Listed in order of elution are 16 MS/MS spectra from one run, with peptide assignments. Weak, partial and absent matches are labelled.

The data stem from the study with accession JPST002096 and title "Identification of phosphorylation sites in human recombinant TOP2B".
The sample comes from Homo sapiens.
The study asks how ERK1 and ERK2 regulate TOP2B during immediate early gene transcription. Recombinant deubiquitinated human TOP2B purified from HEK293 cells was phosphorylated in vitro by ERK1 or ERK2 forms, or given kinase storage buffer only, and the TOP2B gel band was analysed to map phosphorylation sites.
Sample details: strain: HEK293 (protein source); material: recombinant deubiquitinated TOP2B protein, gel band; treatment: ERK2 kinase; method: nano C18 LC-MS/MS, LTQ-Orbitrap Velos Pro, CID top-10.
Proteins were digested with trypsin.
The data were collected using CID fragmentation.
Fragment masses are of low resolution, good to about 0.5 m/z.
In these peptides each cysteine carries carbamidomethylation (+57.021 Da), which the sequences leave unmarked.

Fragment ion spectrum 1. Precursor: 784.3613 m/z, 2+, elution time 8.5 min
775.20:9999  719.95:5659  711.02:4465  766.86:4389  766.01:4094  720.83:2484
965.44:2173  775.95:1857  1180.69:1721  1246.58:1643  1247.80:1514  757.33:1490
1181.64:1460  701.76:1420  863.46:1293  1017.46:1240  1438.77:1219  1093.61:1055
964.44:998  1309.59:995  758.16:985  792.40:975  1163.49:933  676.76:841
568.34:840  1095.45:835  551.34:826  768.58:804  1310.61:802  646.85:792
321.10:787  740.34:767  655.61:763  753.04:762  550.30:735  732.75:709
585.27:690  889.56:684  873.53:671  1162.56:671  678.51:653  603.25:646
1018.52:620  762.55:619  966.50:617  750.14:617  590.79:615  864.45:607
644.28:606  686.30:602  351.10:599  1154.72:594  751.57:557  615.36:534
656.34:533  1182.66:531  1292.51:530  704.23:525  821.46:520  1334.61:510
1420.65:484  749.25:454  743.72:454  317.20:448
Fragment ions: y3 321.10, y5 550.30, b5-H2O 585.27, y11++ 590.79, b5 603.25, b6-H2O 686.30, b6 704.23, b13++ or y13-H2O++ 711.02, y13++ 719.95, b7-H2O 757.33, precursor-H2O++ 775.20, y7 792.40, y8 863.46, y8 isotope 864.45, y9 964.44, b9 1017.46, b9 isotope 1018.52, y10 1093.61, y11-H2O 1162.56, y11-NH3 1163.49, y11 1180.69, y11 isotope 1181.64, b11 1246.58, y12-NH3 1292.51, y12 1309.59, y12 isotope 1310.61, y13 1438.77
Potential peptides: {"KEESETANKNDSSK as its M+1 isotope": "90%"}

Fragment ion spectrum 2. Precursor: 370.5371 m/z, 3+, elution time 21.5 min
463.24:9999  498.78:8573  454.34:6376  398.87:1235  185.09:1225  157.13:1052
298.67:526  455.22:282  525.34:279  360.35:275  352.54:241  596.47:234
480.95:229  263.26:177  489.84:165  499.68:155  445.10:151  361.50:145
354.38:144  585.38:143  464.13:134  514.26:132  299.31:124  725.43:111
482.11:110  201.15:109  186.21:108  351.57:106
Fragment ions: a2 157.13, b2 185.09, y6++ 298.67, y8++ 398.87, y4 454.34, y4 isotope 455.22, y9++ 463.24, y10++ 498.78, b5 514.26, y5 525.34, y6 596.47, y7 725.43
Potential peptides: {"LAQ(deam)AEAAGLHK": "98%"}

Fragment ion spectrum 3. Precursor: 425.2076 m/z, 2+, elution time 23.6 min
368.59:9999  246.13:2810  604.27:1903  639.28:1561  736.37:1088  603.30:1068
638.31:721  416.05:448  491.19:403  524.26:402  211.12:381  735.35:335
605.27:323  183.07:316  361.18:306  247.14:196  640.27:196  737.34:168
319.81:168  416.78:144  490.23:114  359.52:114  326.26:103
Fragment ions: a2 183.07, b2 211.12, y2 246.13, y3 361.18, y6++ 368.59, y4 524.26, b5 604.27, b5 isotope 605.27, y5 639.28, y5 isotope 640.27, y6 736.37, y6 isotope 737.34
Potential peptides: {"LPN(deam)YDAR": "99%"}

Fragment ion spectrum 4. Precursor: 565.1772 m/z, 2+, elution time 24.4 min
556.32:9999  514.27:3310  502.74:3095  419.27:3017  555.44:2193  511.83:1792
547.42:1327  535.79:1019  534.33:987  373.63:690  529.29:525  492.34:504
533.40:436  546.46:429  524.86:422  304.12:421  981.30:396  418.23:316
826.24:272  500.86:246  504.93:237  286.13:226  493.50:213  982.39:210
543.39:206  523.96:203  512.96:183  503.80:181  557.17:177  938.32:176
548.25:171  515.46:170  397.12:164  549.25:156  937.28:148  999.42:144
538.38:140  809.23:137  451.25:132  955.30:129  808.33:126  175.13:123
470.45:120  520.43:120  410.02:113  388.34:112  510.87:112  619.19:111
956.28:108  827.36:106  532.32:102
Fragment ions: y2-H2O 286.13, y2 304.12, y6++ 419.27, y7++ 500.86, precursor-H2O++ 556.32, b6 826.24, b6 isotope 827.36
Potential peptides: {"EYFADM(ox)ER with an iron(III) ion in place of three protons (+52.911 Da); the site is not settled": "90%"}

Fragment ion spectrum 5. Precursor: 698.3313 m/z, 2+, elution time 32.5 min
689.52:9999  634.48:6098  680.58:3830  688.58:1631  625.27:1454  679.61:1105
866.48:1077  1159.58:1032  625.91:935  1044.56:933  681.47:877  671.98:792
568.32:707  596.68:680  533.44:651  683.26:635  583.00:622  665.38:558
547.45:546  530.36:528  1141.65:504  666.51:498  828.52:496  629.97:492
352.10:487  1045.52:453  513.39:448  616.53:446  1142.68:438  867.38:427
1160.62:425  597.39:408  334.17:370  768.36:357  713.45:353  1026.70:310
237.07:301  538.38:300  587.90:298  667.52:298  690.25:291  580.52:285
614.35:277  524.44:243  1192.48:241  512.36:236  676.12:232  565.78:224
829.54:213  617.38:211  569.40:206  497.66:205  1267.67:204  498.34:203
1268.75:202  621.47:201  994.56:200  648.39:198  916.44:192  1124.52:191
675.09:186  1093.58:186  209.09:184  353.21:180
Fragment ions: a2 209.09, b2 237.07, b3-H2O 334.17, b3 352.10, y5-H2O 512.36, y5-NH3 513.39, y5 530.36, b5 614.35, b11++ 625.27, y11++ 629.97, y6-H2O 665.38, y6 683.26, precursor-H2O++ 689.52, b6 713.45, b7 866.48, b7 isotope 867.38, b8 994.56, y9 1044.56, y9 isotope 1045.52, b9 1093.58, y10-H2O 1141.65, y10 1159.58, y10 isotope 1160.62, b10 1192.48
Potential peptides: {"HVDYVVDQVVGK with a calcium ion in place of two protons (+37.947 Da) (unlocalised)": "90%"}

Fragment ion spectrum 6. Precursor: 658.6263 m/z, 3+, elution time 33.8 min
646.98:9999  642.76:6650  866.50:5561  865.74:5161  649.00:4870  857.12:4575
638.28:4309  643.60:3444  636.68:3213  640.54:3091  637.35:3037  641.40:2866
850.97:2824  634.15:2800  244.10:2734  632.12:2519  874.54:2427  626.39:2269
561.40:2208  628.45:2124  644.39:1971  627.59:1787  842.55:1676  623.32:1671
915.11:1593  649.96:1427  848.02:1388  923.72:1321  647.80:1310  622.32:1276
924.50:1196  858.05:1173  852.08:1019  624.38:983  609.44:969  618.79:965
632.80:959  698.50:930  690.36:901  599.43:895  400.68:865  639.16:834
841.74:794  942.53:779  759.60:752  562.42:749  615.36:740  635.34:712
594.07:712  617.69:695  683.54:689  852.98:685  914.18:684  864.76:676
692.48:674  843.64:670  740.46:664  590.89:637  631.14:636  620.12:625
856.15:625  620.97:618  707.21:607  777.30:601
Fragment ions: y2 244.10, y5 561.40, y5 isotope 562.42, b11++ 599.43, y11++ 617.69, b6 626.39, b12++ 642.76, y6 690.36, b13-H2O++ 698.50, b13++ 707.21, b7 740.46, y7 777.30, b16-H2O++ 857.12, b16++ 865.74, y17++ 923.72, b9 942.53
Potential peptides: {"KVVEAVNSDSDSEFGIPK, carrying an iron(III) ion in place of three protons (+52.911 Da) at an undetermined site": "90%"}

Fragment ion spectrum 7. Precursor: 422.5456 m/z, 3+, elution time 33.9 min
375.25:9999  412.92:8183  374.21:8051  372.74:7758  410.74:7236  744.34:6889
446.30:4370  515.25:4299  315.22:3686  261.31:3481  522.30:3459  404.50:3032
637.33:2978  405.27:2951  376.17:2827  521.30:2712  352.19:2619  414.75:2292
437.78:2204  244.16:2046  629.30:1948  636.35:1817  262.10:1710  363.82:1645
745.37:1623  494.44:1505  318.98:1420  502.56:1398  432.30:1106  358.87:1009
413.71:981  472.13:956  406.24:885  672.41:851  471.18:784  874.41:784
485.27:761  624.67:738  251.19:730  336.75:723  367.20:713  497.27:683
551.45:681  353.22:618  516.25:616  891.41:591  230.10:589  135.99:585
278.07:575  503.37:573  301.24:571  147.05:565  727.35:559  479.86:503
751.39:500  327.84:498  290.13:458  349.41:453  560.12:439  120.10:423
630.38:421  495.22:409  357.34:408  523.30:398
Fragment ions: immonium F 120.10, immonium Y 135.99, y1 147.05, y2-H2O 244.16, b2 251.19, y2 262.10, b5++ 315.22, y5++ 318.98, b3 352.19, b3 isotope 353.22, b6-H2O++ 363.82, y6-H2O++ 367.20, b6++ 372.74, y3 375.25, b7++ 446.30, b4-H2O 497.27, b8++ 502.56, b4 515.25, b4 isotope 516.25, y4 522.30, y4 isotope 523.30, b5 629.30, b5 isotope 630.38, y5 637.33, b6-NH3 727.35, b6 744.34, b6 isotope 745.37, y6 751.39, b7-NH3 874.41, b7 891.41
Potential peptides: {"HLTYNDFIN(deam)K": "98%"}

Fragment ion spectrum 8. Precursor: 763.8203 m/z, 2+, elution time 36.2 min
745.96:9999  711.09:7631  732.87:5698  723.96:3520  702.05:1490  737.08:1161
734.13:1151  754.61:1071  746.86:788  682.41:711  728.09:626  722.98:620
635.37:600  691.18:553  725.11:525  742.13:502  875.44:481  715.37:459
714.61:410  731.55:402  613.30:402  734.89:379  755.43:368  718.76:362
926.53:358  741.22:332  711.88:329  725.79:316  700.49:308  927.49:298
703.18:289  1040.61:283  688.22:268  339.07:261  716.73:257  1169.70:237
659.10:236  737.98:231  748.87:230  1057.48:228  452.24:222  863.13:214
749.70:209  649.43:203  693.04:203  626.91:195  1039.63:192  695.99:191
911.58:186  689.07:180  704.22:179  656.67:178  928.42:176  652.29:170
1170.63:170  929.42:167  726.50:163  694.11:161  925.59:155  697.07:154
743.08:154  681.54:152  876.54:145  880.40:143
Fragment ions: b3-H2O 339.07, b4-H2O 452.24, precursor-H2O++ 754.61, y8 875.44, y8 isotope 876.54, y9 1057.48
Potential peptides: {"EQVLEPMLNGTDK, carrying an iron(III) ion in place of three protons (+52.911 Da) at an undetermined site": "40%"}

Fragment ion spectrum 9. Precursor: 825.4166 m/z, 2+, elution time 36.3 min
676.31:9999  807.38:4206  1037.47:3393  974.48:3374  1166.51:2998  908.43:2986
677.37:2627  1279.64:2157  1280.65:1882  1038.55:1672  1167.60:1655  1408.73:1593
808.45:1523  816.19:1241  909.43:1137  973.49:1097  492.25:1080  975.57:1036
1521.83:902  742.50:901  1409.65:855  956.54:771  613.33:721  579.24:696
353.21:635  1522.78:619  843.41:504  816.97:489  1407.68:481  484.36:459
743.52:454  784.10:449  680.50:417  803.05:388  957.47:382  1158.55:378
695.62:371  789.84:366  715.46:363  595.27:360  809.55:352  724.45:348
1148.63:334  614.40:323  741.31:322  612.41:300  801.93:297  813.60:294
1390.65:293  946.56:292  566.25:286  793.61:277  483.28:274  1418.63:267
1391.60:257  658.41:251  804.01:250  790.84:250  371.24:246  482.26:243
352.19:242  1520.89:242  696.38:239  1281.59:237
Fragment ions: b3-H2O 353.21, b3 371.24, b4 484.36, y4 492.25, y5 579.24, b5-H2O 595.27, b5 613.33, b5 isotope 614.40, y6-H2O 658.41, y6 676.31, y6 isotope 677.37, b6-H2O 724.45, b6 742.50, b6 isotope 743.52, y7 807.38, y7 isotope 808.45, precursor-H2O++ 816.19, b7 843.41, y8 908.43, y8 isotope 909.43, a8 946.56, b8-H2O 956.54, b8 974.48, b8 isotope 975.57, y9 1037.47, y9 isotope 1038.55, y10-H2O 1148.63, b10 1158.55, y10 1166.51, y10 isotope 1167.60, y11 1279.64, y11 isotope 1280.65, y12 1408.73, y12 isotope 1409.65, b12 1418.63, y13 1521.83, y13 isotope 1522.78
Potential peptides: {"KLQ(deam)LEETMPSPYGR": "95%"}

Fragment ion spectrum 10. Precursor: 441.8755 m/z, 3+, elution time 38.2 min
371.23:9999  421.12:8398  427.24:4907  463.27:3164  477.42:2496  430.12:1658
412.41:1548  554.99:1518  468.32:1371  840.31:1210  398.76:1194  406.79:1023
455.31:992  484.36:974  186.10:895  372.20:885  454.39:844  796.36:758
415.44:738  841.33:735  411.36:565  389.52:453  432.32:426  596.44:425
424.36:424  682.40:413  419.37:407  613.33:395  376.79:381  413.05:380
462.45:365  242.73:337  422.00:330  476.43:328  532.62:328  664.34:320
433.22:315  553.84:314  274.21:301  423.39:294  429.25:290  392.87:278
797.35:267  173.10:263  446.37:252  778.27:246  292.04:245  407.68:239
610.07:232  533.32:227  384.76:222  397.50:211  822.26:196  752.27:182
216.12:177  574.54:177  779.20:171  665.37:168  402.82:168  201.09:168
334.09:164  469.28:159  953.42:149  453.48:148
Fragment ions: y3++ 186.10, b2 216.12, y2 274.21, y3 371.23, y3 isotope 372.20, b7++ 421.12, b8-H2O++ 468.32, b8++ 477.42, y4 484.36, y9++ 554.99, y5 613.33, b7 840.31, b7 isotope 841.33, b8 953.42
Potential peptides: {"NTVEITELPVR with an iron(III) ion in place of three protons (+52.911 Da); the site is not settled": "90%"}

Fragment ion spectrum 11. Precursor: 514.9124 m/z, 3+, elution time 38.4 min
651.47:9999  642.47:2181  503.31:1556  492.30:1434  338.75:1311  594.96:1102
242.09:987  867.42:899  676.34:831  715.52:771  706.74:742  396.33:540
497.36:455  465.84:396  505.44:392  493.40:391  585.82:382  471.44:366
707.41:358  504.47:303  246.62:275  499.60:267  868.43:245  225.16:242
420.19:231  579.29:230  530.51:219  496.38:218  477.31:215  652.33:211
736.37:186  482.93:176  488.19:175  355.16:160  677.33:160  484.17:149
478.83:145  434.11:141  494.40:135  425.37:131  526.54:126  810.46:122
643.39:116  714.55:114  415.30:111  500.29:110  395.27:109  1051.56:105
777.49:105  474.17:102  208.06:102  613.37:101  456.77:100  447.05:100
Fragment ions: no assignments
Potential peptides: unassigned

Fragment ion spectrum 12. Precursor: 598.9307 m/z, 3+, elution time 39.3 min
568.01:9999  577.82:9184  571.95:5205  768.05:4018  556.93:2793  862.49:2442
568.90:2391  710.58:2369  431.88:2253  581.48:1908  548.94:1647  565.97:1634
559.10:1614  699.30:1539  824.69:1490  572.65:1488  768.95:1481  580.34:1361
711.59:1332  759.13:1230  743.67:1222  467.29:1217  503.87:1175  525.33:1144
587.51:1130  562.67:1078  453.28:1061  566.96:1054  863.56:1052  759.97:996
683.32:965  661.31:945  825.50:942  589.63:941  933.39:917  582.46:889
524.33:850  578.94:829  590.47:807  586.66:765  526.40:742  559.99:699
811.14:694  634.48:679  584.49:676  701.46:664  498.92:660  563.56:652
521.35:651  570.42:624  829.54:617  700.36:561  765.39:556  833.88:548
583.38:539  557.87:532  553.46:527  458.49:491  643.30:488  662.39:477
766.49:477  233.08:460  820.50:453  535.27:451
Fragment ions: no assignments
Potential peptides: unassigned

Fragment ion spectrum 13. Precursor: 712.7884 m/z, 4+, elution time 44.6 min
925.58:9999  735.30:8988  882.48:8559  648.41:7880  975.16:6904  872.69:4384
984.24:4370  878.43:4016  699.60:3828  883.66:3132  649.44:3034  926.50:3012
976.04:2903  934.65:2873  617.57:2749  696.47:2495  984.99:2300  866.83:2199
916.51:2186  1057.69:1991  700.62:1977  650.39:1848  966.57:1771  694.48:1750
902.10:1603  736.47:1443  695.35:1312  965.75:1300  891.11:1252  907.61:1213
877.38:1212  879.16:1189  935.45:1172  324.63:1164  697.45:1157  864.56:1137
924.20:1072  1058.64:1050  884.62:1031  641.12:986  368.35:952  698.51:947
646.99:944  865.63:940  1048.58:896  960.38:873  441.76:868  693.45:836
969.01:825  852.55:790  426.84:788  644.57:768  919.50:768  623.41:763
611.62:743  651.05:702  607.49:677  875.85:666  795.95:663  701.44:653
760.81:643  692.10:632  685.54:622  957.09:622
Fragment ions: y7++ 368.35, y8++ 441.76, y6 648.41, y6 isotope 649.44, y7 735.30, y7 isotope 736.47, y8-H2O 864.56, y24+++ 878.43, y8 882.48, y8 isotope 883.66, b16++ 891.11, b17-H2O++ 925.58, b17++ 934.65, b18++ 984.24, y18++ 984.99, b19-H2O++ 1048.58, b19++ 1057.69
Potential peptides: {"SEDDSAKFDSNEEDSASVFSPSFGLK plus an iron(III) ion in place of three protons (+52.911 Da), site not determined": "40%"}

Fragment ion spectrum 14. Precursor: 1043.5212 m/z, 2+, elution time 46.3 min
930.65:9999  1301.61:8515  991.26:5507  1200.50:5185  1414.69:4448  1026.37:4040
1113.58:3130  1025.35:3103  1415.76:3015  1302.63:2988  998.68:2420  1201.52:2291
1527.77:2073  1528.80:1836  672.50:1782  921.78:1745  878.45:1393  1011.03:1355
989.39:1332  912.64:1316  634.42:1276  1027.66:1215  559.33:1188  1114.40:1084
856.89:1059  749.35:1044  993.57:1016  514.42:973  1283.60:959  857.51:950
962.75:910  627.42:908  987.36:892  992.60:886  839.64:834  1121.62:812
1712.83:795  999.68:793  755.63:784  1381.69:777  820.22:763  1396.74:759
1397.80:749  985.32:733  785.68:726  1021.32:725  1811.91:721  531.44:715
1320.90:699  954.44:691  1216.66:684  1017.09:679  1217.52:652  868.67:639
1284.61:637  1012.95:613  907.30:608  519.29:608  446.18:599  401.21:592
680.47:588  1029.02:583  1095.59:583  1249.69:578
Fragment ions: y4 519.29, a5 531.44, b5 559.33, y5 634.42, b6 672.50, y6 749.35, y13-H2O++ 755.63, b7 785.68, y15++ 856.89, b8-H2O 868.67, y7 912.64, y16-H2O++ 921.78, y16++ 930.65, y17++ 987.36, y8 1026.37, y9-H2O 1095.59, y9 1113.58, y9 isotope 1114.40, y10 1200.50, y10 isotope 1201.52, y11-H2O 1283.60, y11 1301.61, y11 isotope 1302.63, b12-NH3 1320.90, y12-H2O 1396.74, y12 1414.69, y12 isotope 1415.76, y13 1527.77, y13 isotope 1528.80, y15 1712.83, b16 1811.91
Potential peptides: {"LIFGQLLTSSNYDDDEKK": "99%"}

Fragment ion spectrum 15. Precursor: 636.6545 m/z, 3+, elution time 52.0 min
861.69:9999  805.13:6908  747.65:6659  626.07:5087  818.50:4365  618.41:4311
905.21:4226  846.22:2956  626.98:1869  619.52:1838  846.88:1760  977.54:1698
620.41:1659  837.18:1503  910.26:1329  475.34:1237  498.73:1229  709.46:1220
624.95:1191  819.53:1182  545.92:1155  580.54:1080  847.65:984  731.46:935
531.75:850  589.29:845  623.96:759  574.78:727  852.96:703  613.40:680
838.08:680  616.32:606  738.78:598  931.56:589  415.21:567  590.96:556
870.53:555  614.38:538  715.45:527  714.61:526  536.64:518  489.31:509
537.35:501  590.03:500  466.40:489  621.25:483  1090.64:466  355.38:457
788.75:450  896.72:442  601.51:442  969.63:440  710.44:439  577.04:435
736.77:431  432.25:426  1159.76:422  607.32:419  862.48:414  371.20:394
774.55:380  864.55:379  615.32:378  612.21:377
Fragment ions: y4 432.25, y8++ 466.40, b9++ 489.31, b10++ 545.92, b11++ 589.29, y5 618.41, y5 isotope 619.52, y6 731.46, y13++ 747.65, y14++ 805.13, y7 818.50, y7 isotope 819.53, y15++ 861.69, b8 864.55, y16++ 905.21, y8 931.56, b9 977.54, b10 1090.64
Potential peptides: {"VSIDPESNIISIWNNGK with a sodium ion in place of a proton (+21.982 Da) (unlocalised)": "90%"}

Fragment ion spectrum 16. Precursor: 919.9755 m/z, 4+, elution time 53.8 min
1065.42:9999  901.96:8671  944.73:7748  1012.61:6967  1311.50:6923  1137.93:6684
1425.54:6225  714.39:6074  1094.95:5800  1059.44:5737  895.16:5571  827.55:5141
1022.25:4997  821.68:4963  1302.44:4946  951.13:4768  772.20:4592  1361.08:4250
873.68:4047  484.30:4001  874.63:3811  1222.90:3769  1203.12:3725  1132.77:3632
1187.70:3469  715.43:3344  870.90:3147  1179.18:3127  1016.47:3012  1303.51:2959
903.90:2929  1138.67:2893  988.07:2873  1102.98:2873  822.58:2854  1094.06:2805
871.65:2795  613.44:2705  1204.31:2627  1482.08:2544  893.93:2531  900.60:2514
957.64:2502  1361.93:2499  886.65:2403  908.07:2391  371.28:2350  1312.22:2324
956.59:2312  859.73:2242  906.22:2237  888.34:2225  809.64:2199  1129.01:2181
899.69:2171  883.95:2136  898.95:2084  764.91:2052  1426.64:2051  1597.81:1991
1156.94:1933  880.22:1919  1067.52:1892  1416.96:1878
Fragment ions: y3 371.28, y4 484.30, y5 613.44, y6 714.39, y6 isotope 715.43, y13++ 772.20, y14++ 821.68, y7 827.55, b17++ 895.16, y16++ 944.73, y8 956.59, y27+++ 1012.61, y18++ 1065.42, b20++ 1067.52, y19++ 1094.06, y20++ 1137.93, y10-H2O 1138.67, b22++ 1203.12, y22++ 1222.90, b24++ 1311.50, b25++ 1361.08, y25++ or b26++ 1425.54, b27++ 1482.08
Potential peptides: {"GTIQELGQNQYAVSGEIFVVDRN(deam)TVEITELPVR as its M+1 isotope": "35%", "GTIQELGQN(deam)QYAVSGEIFVVDRN(deam)TVEITELPVR": "10%", "GTIQELGQNQ(deam)YAVSGEIFVVDRN(deam)TVEITELPVR": "10%", "GTIQ(deam)ELGQNQYAVSGEIFVVDRN(deam)TVEITELPVR": "5%"}